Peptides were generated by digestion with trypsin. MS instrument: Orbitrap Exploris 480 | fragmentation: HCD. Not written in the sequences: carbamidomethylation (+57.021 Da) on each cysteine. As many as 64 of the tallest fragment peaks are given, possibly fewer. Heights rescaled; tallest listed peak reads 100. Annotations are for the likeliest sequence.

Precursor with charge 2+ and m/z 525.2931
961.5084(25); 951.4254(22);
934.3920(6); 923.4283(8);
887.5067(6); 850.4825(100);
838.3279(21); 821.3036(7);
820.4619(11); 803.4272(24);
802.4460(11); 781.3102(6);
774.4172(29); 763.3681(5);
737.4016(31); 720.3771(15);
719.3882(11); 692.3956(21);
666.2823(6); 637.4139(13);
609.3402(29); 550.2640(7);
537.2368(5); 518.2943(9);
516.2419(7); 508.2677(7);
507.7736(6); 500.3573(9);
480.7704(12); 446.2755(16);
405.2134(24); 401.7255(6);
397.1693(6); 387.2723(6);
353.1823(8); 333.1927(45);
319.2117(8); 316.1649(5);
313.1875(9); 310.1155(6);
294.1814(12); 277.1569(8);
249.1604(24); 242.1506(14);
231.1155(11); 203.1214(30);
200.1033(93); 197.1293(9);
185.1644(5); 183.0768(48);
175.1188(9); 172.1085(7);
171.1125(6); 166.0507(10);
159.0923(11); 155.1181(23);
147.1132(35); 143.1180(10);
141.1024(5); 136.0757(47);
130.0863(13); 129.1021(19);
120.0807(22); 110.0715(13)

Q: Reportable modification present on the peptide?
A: No, there is none to report.

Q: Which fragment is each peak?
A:
129.1021,y(1)-H2O
130.0863,y(1)-NH3
136.0757,imm. Y
147.1132,y(1)
159.0923,imm. W
172.1085,a(2)
183.0768,b(2)-NH3
200.1033,b(2)
242.1506,QL internal
249.1604,YL-CO internal
277.1569,YL internal
313.1875,b(3)
316.1649,y(2)-NH3
333.1927,y(2)
405.2134,LQY internal
446.2755,y(3)
518.2943,LQYL internal
609.3402,y(4)
720.3771,y(5)-NH3
737.4016,y(5)
850.4825,y(6)
961.5084,y(7)-NH3

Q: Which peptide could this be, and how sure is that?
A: AQLQYLWK (prob. 0.99)

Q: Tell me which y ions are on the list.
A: y1, y2, y3, y4, y5 and y6.

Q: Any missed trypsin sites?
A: There are none.

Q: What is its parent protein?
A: Solute carrier family 66 member 3 (Slc66a3, Q8C6U2), residues 131 to 138.